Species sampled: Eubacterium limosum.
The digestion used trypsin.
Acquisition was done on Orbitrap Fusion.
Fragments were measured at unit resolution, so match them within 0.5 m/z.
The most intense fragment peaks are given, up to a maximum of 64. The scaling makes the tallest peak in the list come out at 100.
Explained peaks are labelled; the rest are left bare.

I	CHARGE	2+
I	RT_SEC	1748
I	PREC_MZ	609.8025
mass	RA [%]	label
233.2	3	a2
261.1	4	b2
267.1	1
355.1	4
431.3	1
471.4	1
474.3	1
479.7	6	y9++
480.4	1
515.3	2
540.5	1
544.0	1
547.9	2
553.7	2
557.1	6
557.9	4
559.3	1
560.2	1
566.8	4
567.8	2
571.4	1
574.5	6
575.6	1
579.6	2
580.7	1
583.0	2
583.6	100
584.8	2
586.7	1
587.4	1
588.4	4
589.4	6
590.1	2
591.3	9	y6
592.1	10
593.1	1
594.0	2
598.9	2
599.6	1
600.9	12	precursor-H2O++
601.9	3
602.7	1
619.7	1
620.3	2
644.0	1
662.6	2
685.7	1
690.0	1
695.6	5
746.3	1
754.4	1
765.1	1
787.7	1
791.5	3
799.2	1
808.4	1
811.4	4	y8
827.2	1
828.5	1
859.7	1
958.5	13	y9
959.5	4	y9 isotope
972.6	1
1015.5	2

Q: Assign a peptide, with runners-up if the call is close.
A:
1) IFFGYC(+57.02)AGVGK - 0.99